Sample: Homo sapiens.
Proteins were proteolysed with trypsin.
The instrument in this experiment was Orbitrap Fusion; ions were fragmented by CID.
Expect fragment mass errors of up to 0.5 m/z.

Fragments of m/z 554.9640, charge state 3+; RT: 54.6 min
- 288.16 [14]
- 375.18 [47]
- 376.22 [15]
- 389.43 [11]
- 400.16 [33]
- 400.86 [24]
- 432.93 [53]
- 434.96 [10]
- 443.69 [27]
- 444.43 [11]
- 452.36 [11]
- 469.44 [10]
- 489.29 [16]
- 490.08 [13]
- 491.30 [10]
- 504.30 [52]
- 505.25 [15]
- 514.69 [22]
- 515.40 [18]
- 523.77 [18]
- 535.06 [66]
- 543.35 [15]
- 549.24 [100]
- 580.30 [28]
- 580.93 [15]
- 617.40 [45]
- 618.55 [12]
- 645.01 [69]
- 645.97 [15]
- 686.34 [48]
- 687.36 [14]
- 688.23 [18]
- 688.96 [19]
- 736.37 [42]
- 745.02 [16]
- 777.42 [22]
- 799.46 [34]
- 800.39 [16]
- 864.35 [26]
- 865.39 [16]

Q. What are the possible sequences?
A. [TMT6plex]-DMPLLSC[Carbamidomethyl]LESLR
Confidence: 99%
Other contenders: none found

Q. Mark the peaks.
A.
m/z 288.16: y2+
m/z 375.18: y3+
m/z 504.30: y4+
m/z 617.40: y5+
m/z 777.42: y6+
m/z 389.43: y6++
m/z 864.35: y7+
m/z 432.93: y7++
m/z 489.29: y8++
m/z 686.34: b4+
m/z 799.46: b5+
m/z 443.69: b6++
m/z 523.77: b7++
m/z 580.30: b8++
m/z 645.01: b9++
m/z 745.02: b11++
m/z 434.96: b6-H2O++
m/z 549.24: precursor-H2O+++
m/z 376.22: y3+ M+1
m/z 505.25: y4+ M+1
m/z 618.55: y5+ M+1
m/z 687.36: b4+ M+1
m/z 800.39: b5+ M+1
m/z 865.39: y7+ M+1

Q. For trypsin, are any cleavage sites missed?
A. The peptide contains none.

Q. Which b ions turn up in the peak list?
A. b4, b5, b6, b7, b8, b9 and b11.

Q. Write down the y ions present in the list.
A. y2, y3, y4, y5, y6, y7 and y8.